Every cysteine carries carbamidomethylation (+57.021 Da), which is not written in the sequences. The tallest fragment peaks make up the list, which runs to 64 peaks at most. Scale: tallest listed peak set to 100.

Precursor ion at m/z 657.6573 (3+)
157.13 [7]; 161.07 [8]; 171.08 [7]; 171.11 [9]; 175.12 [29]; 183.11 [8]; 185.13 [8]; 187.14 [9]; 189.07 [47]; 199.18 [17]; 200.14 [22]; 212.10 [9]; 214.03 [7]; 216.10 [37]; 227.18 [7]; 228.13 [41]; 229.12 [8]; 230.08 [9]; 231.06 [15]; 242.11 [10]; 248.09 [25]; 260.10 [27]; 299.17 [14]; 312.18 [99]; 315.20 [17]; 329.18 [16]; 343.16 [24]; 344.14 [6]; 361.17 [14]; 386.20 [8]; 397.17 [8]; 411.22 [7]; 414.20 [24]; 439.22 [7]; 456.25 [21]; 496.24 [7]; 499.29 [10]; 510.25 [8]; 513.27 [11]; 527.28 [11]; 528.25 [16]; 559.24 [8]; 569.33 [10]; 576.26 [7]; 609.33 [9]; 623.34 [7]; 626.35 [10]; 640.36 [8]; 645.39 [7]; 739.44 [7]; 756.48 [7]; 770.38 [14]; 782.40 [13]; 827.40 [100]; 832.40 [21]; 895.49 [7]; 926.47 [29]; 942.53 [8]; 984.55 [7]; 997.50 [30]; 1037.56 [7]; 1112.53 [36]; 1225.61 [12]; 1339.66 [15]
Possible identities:
  MGATSALNLDAVGLETDHR (prob. 99%)
Mods: none
Molecular formula: C81H135N25O30S
Theoretical neutral mass: 1969.9527 Da
Precursor error: -1.4 ppm
Share of listed intensity explained: 58%
Protein: Soluble pyridine nucleotide transhydrogenase (sthA, Q5LLU3)
Position in protein: 272-290
Stretches of unproven order: M1-G2, T4-L7, L14-E15, T16-D17
What each peak is:
157.13 [7] <int AL-CO>; 161.07 [8] <a2>; 171.08 [7] <n/a>; 171.11 [9] <int AV>; 175.12 [29] <y1>; 183.11 [8] <n/a>; 185.13 [8] <int AL>; 187.14 [9] <n/a>; 189.07 [47] <b2>; 199.18 [17] <n/a>; 200.14 [22] <int LN-CO>; 212.10 [9] <n/a>; 214.03 [7] <n/a>; 216.10 [37] <n/a>; 227.18 [7] <n/a>; 228.13 [41] <int LN>; 229.12 [8] <int LD>; 230.08 [9] <n/a>; 231.06 [15] <n/a>; 242.11 [10] <n/a>; 248.09 [25] <n/a>; 260.10 [27] <b3>; 299.17 [14] <int ALN>; 312.18 [99] <y2>; 315.20 [17] <n/a>; 329.18 [16] <n/a>; 343.16 [24] <int NLD>; 344.14 [6] <n/a>; 361.17 [14] <n/a>; 386.20 [8] <int SALN>; 397.17 [8] <n/a>; 411.22 [7] <n/a>; 414.20 [24] <y7++>; 439.22 [7] <n/a>; 456.25 [21] <n/a>; 496.24 [7] <n/a>; 499.29 [10] <n/a>; 510.25 [8] <n/a>; 513.27 [11] <n/a>; 527.28 [11] <n/a>; 528.25 [16] <y4>; 559.24 [8] <n/a>; 569.33 [10] <n/a>; 576.26 [7] <n/a>; 609.33 [9] <n/a>; 623.34 [7] <n/a>; 626.35 [10] <n/a>; 640.36 [8] <n/a>; 645.39 [7] <n/a>; 739.44 [7] <n/a>; 756.48 [7] <n/a>; 770.38 [14] <y6>; 782.40 [13] <n/a>; 827.40 [100] <y7>; 832.40 [21] <n/a>; 895.49 [7] <n/a>; 926.47 [29] <y8>; 942.53 [8] <n/a>; 984.55 [7] <n/a>; 997.50 [30] <y9>; 1037.56 [7] <n/a>; 1112.53 [36] <y10>; 1225.61 [12] <y11>; 1339.66 [15] <y12>
Likely interfering peptide: LIDNIAVSQLND, 2+, precursor 657.85. Ions: b2 227.18, y2 248.09, y3 361.17, b4 456.25, b5 569.33, y5 576.26, b6 640.36, b7 739.44

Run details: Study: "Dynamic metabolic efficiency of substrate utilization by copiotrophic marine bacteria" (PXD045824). The study's record names Alteromonas macleodii and Ruegeria pomeroyi DSS-3. Experimental condition: strain: DSS-3; material: cells; medium: acetate. Enzyme: trypsin. MS/MS acquired on Orbitrap Fusion.